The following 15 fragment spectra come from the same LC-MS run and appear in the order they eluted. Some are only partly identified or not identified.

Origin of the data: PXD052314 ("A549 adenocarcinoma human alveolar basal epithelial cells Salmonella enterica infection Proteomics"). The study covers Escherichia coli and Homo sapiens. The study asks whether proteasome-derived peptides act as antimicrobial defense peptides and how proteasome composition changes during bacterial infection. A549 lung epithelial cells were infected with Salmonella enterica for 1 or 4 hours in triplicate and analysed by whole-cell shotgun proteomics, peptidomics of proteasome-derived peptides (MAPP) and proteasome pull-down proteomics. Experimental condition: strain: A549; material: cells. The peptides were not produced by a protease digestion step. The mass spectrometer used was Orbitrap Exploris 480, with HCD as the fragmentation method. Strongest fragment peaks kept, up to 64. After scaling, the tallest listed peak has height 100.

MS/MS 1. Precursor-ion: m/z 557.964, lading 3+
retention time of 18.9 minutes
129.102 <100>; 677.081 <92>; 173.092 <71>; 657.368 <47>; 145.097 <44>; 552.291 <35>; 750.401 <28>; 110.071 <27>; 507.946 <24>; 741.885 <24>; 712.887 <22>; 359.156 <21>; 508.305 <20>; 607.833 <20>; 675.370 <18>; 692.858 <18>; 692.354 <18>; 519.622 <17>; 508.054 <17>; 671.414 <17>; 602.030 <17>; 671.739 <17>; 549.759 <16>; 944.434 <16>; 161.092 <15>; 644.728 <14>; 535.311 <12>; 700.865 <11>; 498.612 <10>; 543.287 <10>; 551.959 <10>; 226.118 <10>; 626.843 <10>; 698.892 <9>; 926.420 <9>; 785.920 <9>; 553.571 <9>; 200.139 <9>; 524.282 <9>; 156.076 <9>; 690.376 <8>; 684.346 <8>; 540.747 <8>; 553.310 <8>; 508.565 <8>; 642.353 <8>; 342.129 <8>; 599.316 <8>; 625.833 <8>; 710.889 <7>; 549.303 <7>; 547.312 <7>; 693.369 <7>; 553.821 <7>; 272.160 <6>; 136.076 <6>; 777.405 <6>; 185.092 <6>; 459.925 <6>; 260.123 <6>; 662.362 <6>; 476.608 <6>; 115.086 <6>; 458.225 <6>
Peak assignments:
y3	359.16
y10^2	607.83
y12^2	700.87
y13^2	750.40
y14^2	785.92
y14^3	524.28
b2	173.09
b3	272.16
b5	458.23
b12^2	657.37
y3-17	342.13
y10-17^2	599.32
y12-17^2	692.35
y13-17^2	741.89
y14-17^2	777.41
a2	145.10
precursor-18^3	551.96
precursor-17^3	552.29
y12-17^2 isotope	692.86
Ranking: {"TAVADTRRLNSKPQD": "90%"}

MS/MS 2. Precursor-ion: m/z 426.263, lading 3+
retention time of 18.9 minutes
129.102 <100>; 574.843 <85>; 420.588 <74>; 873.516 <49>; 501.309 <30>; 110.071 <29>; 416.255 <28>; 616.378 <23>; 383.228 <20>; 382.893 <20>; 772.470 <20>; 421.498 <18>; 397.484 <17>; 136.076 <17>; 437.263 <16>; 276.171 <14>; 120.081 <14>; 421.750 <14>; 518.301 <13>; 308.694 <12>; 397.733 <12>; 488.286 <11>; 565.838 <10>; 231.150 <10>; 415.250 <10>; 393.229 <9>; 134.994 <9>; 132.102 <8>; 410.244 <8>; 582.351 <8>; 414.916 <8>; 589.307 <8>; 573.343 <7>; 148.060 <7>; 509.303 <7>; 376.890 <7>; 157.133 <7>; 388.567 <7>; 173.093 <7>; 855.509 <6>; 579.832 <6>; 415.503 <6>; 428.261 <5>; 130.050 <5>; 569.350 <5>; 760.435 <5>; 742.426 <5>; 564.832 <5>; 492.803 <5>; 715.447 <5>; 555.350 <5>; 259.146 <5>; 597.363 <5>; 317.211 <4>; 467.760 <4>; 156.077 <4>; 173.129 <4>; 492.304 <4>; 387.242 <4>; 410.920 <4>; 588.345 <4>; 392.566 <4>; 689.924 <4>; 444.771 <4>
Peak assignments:
y1	132.10
y4	488.29
y5	616.38
y5^2	308.69
y6	715.45
y7	772.47
y8	873.52
y8^2	437.26
y9^2	501.31
y10^2	574.84
b2	276.17
b10^2	573.34
y8-18	855.51
y8-18^2	428.26
y9-18^2	492.30
y10-18^2	565.84
b2-17	259.15
b3-17	387.24
b10-17^2	564.83
precursor-17^3	420.59
F immonium	120.08
Ranking: {"KFKTGVKRAEI": "99%"}

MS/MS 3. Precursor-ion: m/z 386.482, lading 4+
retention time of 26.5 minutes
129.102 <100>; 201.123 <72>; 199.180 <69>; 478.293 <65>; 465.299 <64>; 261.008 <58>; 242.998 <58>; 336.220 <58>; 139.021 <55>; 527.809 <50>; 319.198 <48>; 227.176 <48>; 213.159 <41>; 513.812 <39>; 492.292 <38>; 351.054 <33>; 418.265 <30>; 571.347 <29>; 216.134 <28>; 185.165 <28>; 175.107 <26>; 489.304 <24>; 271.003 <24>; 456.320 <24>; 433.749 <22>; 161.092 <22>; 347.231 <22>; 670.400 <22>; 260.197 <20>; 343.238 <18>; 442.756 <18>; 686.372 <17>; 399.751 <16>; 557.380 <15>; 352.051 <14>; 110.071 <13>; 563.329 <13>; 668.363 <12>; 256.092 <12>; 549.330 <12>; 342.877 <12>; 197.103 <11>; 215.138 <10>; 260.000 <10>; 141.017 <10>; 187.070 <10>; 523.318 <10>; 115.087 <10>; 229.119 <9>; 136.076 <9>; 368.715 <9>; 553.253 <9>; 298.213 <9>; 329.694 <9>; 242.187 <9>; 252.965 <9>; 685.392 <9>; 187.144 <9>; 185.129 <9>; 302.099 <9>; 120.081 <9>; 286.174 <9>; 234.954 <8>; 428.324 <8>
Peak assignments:
y2	260.20
y3	347.23
y4	418.27
y5	489.30
b7^2	442.76
b8^2	492.29
b9^2	527.81
b10^2	563.33
y2-18	242.19
y4-17^2	201.12
y13-17^2	685.39
b7-18^2	433.75
Ranking: {"RNKERISVAAASKL": "90%"}

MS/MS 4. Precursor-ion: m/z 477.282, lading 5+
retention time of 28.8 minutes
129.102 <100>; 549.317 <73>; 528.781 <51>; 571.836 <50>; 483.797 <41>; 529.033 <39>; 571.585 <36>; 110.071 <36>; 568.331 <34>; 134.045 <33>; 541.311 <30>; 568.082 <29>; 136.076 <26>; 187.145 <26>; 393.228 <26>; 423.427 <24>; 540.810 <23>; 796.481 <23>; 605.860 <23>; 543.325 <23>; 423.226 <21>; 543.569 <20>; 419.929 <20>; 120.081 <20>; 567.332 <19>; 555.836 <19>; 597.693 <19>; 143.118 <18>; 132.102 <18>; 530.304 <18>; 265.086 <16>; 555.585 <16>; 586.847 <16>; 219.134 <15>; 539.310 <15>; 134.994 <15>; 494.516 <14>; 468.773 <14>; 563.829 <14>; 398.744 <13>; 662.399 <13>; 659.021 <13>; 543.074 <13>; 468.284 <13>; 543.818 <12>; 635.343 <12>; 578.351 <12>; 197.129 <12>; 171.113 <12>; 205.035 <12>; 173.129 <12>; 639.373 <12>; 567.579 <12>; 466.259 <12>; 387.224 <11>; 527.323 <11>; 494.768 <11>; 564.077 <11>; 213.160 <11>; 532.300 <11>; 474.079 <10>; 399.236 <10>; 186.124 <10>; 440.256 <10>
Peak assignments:
y1	132.10
y2	219.13
y7	796.48
y7^2	398.74
y9^2	483.80
y10^2	549.32
y11^2	605.86
y12^2	662.40
b8^2	466.26
b9^2	530.30
b10^2	586.85
a2	186.12
H immonium	110.07
Ranking: {"VNKM[Oxidation]KKEGKLIMGIGHRVKSI": "90%"}

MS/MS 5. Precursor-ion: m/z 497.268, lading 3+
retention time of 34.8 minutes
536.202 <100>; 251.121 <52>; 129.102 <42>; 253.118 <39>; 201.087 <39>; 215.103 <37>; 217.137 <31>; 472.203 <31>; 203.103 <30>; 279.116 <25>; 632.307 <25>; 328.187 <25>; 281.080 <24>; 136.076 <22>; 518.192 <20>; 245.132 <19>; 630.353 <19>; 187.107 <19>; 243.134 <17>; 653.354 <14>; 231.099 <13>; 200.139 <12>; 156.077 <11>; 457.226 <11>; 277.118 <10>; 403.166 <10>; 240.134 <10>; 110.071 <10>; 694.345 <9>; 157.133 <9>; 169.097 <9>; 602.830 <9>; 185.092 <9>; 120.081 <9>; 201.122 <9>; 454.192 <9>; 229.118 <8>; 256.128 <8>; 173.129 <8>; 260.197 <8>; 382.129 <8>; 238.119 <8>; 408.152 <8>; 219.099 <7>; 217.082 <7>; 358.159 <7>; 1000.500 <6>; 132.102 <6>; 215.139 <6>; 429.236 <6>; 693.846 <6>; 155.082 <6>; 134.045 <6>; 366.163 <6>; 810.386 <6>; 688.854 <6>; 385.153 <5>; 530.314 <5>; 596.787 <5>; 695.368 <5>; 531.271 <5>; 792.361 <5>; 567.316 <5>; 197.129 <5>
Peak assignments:
y1	132.10
y2	260.20
y8^2	530.31
y10^2	630.35
b2	231.10
a2	203.10
Ranking: {"TEAEKKEWVEKL": "90%"}

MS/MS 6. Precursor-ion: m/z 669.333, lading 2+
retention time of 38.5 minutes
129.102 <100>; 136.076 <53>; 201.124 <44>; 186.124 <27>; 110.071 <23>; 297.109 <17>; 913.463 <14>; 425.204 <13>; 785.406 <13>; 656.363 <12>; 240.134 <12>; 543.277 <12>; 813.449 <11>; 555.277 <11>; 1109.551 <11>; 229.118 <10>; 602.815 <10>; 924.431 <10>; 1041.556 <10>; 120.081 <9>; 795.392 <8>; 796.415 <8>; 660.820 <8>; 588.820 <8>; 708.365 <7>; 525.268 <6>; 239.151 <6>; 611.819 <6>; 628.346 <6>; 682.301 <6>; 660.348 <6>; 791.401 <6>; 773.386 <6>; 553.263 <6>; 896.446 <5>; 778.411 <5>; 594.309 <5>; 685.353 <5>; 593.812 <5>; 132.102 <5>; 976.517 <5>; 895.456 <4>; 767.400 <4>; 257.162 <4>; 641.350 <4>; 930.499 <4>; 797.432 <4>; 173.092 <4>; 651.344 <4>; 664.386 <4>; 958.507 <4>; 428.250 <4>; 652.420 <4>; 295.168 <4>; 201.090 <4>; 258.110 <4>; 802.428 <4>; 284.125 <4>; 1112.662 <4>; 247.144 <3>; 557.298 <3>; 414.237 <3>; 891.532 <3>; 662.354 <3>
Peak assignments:
y2	297.11
y3	425.20
y4	553.26
y5	682.30
y6	795.39
y7	924.43
y9	1109.55
y9^2	555.28
y10^2	611.82
b2	229.12
b4	414.24
b5	543.28
b6	656.36
b7	785.41
b8	913.46
b9	1041.56
b10^2	602.82
b5-18	525.27
b7-18	767.40
b8-18	895.46
b10-18^2	593.81
a2	201.12
precursor-17^2	660.82
internal-GK	186.12
internal-QK	257.16
internal-EQ	258.11
internal-LGKE	428.25
Y immonium	136.08
b10-18^2 isotope	594.31
Ranking: {"DLGKEIEQKYD": "99%"}

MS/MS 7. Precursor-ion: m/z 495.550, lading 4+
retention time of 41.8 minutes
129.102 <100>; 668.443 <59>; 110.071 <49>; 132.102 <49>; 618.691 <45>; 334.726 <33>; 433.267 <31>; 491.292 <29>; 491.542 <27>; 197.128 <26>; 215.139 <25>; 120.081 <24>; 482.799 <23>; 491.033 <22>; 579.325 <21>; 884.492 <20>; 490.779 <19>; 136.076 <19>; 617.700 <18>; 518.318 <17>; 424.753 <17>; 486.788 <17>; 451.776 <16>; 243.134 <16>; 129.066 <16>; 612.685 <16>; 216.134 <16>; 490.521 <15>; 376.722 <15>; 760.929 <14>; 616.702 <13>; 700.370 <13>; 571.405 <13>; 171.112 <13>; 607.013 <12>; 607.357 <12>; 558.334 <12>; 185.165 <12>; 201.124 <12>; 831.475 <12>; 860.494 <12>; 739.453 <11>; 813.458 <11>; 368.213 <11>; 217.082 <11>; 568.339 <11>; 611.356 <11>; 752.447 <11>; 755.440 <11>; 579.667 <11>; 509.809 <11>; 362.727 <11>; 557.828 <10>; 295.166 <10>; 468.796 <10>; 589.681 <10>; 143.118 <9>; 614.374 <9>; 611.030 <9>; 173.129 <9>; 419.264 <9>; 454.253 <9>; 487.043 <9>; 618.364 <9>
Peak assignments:
y1	132.10
y7	831.48
y10^2	557.83
y11^2	614.37
y17^3	617.70
b2	216.13
b7	752.45
b7^2	376.72
b8^2	433.27
b9^2	482.80
b10^2	518.32
b17^3	616.70
y2-18	243.13
y7-18	813.46
b7-17^2	368.21
b8-17^2	424.75
b10-17^2	509.81
precursor-17^4	491.29
H immonium	110.07
precursor-17^4 isotope	491.54
y10^2 isotope	558.33
Ranking: {"KSKTHAVLVALKRAQSEL": "90%"}

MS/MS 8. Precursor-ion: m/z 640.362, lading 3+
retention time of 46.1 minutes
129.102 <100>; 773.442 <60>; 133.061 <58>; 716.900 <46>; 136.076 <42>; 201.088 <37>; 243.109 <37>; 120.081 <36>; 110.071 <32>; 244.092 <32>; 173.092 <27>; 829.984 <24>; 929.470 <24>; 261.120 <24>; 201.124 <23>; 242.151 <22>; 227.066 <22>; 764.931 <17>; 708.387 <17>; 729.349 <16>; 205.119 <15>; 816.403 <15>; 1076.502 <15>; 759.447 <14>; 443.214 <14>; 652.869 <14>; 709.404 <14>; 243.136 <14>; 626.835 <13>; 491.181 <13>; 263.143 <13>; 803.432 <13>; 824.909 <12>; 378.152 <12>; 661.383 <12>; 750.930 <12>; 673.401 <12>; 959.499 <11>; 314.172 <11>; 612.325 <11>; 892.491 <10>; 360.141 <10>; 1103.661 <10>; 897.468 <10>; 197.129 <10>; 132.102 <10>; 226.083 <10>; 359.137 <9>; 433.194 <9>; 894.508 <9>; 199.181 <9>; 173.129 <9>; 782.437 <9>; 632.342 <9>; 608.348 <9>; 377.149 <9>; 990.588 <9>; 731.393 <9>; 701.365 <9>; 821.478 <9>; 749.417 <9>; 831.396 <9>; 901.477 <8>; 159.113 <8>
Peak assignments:
y1	133.06
y2	261.12
b2	201.09
b3	314.17
b4	443.21
b8	892.49
b12^2	652.87
b13^2	716.90
b14^2	773.44
b15^2	829.98
y2-18	243.11
y2-17	244.09
b13-17^2	708.39
b14-17^2	764.93
b15-17^2	821.48
a2	173.09
H immonium	110.07
Ranking: {"AELELKHAKGNLQLLQN": "99%"}

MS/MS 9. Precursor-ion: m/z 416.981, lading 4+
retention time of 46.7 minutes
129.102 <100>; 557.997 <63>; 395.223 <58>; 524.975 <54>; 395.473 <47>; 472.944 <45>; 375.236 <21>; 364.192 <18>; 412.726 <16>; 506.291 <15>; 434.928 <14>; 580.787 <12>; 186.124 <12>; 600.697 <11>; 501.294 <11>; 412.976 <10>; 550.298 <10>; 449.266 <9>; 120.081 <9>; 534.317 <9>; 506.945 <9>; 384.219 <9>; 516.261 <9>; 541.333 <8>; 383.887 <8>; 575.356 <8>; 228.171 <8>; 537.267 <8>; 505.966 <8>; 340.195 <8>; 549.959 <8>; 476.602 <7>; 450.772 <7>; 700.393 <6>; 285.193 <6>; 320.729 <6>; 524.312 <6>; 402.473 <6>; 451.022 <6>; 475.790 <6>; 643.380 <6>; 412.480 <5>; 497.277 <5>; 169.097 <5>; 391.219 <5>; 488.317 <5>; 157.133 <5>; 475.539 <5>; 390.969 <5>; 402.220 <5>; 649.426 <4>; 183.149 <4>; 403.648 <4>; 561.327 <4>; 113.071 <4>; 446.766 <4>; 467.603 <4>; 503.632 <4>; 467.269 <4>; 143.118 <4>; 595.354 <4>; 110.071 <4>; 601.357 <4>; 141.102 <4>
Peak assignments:
y3	375.24
y4	488.32
y5	575.36
y8^2	497.28
y9^3	383.89
y12^4	384.22
b4	516.26
b8^3	364.19
b8-17^2	537.27
b9-17^2	580.79
precursor-18^4	412.48
precursor-17^4	412.73
F immonium	120.08
precursor-17^4 isotope	412.98
Ranking: {"MRLDRFRDSILRS": "90%"}

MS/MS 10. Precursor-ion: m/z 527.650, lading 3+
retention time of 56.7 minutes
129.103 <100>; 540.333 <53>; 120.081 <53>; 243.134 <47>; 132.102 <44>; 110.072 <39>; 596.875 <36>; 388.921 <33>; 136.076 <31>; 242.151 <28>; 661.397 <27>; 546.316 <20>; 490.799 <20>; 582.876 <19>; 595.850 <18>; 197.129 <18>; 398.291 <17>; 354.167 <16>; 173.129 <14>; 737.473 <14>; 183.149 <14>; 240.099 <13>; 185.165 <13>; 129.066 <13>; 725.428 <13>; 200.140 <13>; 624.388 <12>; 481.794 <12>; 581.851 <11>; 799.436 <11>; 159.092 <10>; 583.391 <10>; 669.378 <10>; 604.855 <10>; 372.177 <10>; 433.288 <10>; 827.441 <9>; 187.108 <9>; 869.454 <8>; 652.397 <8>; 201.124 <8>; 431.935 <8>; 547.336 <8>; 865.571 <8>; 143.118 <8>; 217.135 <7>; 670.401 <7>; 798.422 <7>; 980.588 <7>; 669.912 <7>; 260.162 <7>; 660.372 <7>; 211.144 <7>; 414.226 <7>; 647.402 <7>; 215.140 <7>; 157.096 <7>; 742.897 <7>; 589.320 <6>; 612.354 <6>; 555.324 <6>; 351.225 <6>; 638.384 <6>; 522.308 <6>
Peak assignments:
y1	132.10
y2	260.16
b3	398.29
b5	624.39
b6	737.47
b7	865.57
b7^2	433.29
b8	980.59
b8^2	490.80
b9^2	540.33
b10^2	596.88
b11^2	661.40
b12^2	725.43
y2-18	242.15
y2-17	243.13
y3-17	372.18
y7-17	827.44
y7-17^2	414.23
b8-18^2	481.79
b11-18^2	652.40
Ranking: {"RLKPEIKDVIEQL": "99%"}

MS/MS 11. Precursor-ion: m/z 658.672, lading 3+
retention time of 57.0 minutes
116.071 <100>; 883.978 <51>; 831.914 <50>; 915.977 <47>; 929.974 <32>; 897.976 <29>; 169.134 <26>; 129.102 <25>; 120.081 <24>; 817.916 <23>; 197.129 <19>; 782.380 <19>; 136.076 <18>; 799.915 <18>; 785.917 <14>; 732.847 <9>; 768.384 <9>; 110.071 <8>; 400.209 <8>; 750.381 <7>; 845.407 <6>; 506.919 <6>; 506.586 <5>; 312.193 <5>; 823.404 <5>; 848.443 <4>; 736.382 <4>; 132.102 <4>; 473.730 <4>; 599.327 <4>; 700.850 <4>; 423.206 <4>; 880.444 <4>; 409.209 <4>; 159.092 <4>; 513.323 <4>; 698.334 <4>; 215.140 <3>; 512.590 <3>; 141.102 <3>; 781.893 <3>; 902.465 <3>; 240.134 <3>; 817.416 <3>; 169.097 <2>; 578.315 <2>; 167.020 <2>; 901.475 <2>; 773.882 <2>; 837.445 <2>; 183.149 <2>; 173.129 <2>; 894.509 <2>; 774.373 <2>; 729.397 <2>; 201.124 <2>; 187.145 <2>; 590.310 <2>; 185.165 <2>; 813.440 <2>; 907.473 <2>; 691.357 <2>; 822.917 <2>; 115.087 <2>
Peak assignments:
y1	116.07
y2	215.14
y3	312.19
b3	400.21
b7	698.33
b8	845.41
b8^2	423.21
b9^2	473.73
b13^2	732.85
b14^2	782.38
b15^2	831.91
b16^2	880.44
b17^2	929.97
y2-18	197.13
b15-17^2	823.40
a8	817.42
F immonium	120.08
W immonium	159.09
Ranking: {"GWRPGSGFTNTM[Oxidation]RVVPVP": "99%"}

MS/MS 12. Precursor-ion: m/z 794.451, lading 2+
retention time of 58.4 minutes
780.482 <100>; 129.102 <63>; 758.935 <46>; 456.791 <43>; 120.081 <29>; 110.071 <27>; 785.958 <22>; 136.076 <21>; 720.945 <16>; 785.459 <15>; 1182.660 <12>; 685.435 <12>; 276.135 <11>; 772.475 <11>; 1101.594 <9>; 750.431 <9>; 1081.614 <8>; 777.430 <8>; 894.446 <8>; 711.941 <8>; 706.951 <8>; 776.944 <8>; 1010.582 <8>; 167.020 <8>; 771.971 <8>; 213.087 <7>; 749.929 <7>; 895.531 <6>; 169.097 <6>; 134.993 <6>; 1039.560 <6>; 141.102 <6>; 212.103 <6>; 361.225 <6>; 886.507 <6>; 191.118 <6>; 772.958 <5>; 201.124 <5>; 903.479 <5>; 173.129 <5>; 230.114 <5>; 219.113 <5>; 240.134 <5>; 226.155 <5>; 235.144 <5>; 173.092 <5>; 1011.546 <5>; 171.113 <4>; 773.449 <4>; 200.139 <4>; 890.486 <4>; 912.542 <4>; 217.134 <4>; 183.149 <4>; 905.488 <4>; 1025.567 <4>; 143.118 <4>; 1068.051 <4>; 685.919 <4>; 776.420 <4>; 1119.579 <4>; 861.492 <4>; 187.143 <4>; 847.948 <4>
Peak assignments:
y6	685.44
y8^2	456.79
b2	219.11
b3	276.14
b14^2	749.93
y9-17	1010.58
y10-17	1081.61
y11-17	1182.66
a2	191.12
F immonium	120.08
b14^2 isotope	750.43
Ranking: {"FAGLTADARIVINRA": "90%"}

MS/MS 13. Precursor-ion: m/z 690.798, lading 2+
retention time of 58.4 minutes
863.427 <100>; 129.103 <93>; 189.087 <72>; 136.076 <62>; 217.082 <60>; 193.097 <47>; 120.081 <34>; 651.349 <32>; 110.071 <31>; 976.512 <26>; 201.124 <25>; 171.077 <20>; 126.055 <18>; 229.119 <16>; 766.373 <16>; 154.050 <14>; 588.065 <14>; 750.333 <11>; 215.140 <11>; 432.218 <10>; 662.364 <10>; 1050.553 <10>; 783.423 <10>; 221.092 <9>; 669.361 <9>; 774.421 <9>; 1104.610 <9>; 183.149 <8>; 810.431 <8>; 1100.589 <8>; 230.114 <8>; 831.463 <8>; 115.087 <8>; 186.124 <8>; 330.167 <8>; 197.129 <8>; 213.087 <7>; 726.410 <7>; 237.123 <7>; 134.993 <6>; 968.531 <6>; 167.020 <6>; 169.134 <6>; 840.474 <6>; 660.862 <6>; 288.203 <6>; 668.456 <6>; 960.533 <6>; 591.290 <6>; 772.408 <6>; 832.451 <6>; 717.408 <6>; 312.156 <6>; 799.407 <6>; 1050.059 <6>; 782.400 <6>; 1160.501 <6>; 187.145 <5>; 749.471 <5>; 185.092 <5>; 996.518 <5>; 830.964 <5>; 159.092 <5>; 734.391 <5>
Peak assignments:
y7	799.41
y10	1160.50
b2	221.09
y2-18	230.11
a2	193.10
H immonium	110.07
F immonium	120.08
Y immonium	136.08
Ranking: {"GYDDMGPHIFQT": "60%", "none of these": "40%"}
Looks chimeric with: SELDLTYGNRYKNVKLPDAYERL (4+), giving b2 217.08, y2 288.20, b3 330.17, y5 651.35, y6 766.37, y7 863.43, y8 976.51, y9 1104.61

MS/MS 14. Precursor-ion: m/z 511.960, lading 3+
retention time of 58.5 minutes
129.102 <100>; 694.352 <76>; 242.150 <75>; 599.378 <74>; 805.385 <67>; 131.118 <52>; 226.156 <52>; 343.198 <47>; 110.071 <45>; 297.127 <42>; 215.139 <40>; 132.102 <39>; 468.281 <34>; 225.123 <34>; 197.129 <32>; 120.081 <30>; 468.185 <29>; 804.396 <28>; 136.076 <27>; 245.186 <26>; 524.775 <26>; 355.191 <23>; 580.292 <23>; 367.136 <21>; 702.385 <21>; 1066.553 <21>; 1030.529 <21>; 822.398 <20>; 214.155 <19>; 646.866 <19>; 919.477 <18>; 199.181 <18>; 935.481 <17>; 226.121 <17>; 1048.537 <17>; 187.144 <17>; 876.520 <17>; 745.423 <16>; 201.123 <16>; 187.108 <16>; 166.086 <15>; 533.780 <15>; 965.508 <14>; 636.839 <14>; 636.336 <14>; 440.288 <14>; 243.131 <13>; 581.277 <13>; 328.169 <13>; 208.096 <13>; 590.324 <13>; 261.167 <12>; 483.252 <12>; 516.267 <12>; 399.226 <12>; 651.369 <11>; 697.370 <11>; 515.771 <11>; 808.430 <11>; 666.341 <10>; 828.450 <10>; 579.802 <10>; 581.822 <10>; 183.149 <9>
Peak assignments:
y1	132.10
y2	245.19
y5	599.38
y7	828.45
y8	965.51
y8^2	483.25
y9	1066.55
y9^2	533.78
y10^2	590.32
y11^2	646.87
b2	242.15
y6-17	697.37
y9-18	1048.54
y9-18^2	524.78
y12-17^2	702.39
b2-17	225.12
b11-18^2	636.34
b11-17^2	636.84
a2	214.16
internal-HND	367.14
internal-THND	468.19
internal-PKEL	468.28
H immonium	110.07
Ranking: {"IQLLTHNDPKELL": "99%"}

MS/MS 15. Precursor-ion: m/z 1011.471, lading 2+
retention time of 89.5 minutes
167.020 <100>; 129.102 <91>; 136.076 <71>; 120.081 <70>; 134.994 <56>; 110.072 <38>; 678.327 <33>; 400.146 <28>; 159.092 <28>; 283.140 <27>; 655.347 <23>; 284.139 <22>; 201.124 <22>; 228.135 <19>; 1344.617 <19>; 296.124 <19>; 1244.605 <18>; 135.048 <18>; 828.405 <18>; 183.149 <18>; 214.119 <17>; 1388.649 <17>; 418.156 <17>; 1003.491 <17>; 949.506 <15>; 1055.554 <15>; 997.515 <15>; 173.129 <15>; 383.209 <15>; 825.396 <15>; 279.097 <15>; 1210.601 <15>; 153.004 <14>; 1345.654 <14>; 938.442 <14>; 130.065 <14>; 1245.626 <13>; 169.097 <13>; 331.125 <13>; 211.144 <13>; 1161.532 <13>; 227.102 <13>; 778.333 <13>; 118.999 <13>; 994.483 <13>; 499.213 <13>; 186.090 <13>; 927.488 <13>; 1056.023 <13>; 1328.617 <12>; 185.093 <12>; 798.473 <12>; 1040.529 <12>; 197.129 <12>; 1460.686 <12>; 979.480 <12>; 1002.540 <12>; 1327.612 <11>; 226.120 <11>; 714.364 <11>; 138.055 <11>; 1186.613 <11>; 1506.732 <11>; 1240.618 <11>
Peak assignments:
y2	296.12
y5	678.33
y6	825.40
y8	1040.53
y10	1244.61
b3	331.13
b4	418.16
b7	778.33
b12	1344.62
y2-17	279.10
b4-18	400.15
b5-18	499.21
b12-17	1327.61
internal-PWV	383.21
F immonium	120.08
Y immonium	136.08
W immonium	159.09
b12-17 isotope	1328.62
Ranking: {"SDQSVNFGFSKFPWVNY": "90%"}